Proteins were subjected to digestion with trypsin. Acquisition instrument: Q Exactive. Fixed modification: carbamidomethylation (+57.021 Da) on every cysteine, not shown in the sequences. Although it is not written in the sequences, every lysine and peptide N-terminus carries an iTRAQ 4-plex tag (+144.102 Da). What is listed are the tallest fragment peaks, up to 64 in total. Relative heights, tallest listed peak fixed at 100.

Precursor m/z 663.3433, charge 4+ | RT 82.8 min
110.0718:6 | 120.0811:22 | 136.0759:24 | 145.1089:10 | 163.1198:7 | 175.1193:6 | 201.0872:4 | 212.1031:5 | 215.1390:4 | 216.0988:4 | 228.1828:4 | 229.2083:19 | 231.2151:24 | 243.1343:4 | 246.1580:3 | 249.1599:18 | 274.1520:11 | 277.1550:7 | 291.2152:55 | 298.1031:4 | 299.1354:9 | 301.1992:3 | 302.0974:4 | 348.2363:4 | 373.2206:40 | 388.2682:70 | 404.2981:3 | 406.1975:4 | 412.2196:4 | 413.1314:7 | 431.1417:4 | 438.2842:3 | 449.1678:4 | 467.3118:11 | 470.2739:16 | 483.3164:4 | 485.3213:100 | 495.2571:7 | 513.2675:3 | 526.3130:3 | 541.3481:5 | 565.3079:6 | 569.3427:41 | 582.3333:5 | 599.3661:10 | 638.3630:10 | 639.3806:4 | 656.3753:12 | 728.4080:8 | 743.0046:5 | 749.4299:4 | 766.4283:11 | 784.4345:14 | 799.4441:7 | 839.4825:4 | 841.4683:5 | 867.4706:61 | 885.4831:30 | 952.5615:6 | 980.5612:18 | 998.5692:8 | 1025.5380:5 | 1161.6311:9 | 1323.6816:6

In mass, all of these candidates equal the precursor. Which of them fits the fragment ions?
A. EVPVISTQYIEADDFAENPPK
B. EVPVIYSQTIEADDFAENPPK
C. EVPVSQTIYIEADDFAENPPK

C fits best.

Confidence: near certain, 99%
Annotated peaks: 120.08 imm(F); 136.08 imm(Y); 145.11 whole tag; 201.09 int. EA; 212.10 int. NP; 215.14 int. TI; 216.10 int. SQ; 243.13 int. IE; 246.16 a1; 249.16 int. IY-CO; 274.15 b1; 277.16 int. IY; 291.22 y1; 302.10 int. ADD; 373.22 b2; 388.27 y2; 406.20 int. YIE; 412.22 int. PVSQ; 431.14 int. EADD; 449.17 int. ADDF; 467.31 y3-H2O; 470.27 b3; 485.32 y3; 513.27 int. PVSQT; 541.35 a4; 569.34 b4; 582.33 y4-NH3; 599.37 y4; 638.36 b5-H2O; 656.38 b5; 728.41 y5; 766.43 b6-H2O; 784.43 b6; 799.44 y6; 867.47 b7-H2O; 885.48 b7; 980.56 b8-H2O; 998.57 b8; 1161.63 b9